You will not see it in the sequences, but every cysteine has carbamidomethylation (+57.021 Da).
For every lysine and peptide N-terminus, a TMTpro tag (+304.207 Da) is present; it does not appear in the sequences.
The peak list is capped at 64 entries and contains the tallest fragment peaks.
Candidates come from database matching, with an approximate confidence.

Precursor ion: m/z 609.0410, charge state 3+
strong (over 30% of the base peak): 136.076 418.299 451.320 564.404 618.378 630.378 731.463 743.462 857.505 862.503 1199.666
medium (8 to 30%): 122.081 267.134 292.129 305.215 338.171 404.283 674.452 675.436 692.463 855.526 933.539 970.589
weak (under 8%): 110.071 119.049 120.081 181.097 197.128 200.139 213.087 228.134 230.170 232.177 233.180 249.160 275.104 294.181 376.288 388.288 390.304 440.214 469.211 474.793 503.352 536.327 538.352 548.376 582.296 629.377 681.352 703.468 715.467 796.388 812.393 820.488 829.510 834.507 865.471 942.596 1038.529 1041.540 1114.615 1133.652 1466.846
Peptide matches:
1) LPDINIYQLK [99%]
Formula: C73[13C]14H143N15[15N]4O22
Calculated mass: 1824.1006 Da
Bonds covered: 8 of 9
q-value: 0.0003
Protein: Histone-lysine N-methyltransferase SMYD3 (Smyd3, Q4V8B9)
Protein positions: 320-329
Organism: Rattus norvegicus
Measured neutral mass: 1824.101 Da
Stretches of unproven order: P2-D3
Interpreted peaks: 136.076 [imm. Y], 200.139 [internal IN-CO], 213.087 [internal PD], 228.134 [internal IN], 292.129 [internal YQ], 305.215 [tag ion], 390.304 [a1+], 418.299 [b1+], 440.214 [internal PDIN], 451.320 [y1+], 564.404 [y2+], 630.378 [b3+], 674.452 [y3-H2O+], 675.436 [y3-NH3+], 692.463 [y3+], 715.467 [a4+], 743.462 [b4+], 829.510 [a5+], 855.526 [y4+], 857.505 [b5+], 942.596 [a6+], 970.589 [b6+], 1133.652 [b7+]

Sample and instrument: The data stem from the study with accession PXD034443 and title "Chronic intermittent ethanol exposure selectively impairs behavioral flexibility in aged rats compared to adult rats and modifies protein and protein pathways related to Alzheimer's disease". Organism: Rattus norvegicus. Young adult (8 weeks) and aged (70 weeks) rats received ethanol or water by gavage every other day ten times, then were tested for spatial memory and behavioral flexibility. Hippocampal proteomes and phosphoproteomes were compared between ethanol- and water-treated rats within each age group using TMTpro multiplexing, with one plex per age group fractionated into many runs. Digest: trypsin. Instrument of acquisition: Q Exactive HF.